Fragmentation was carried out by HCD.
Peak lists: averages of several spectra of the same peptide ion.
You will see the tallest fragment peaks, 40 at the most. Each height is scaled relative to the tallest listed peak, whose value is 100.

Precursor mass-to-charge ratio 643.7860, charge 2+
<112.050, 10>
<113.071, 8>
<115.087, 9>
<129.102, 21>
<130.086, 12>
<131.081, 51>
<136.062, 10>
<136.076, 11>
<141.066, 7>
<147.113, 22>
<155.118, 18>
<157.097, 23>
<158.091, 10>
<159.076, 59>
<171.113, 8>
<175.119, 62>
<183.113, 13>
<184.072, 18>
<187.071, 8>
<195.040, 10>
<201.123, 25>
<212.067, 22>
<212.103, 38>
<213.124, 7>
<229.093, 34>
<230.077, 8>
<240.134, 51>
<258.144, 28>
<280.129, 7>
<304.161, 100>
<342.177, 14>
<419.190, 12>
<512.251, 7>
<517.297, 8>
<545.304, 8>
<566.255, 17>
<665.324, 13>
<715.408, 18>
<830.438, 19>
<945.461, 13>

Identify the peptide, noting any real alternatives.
{"SAADNYVFN[Deamidated]ER": "99%"}

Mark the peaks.
131.081 → a2
136.076 → Y immonium
141.066 → b2-H2O
158.091 → y1-NH3
159.076 → b2
175.119 → y1
187.071 → internal AD
212.103 → b3-H2O
230.077 → internal DN
304.161 → y2
419.190 → y3
566.255 → y4
665.324 → y5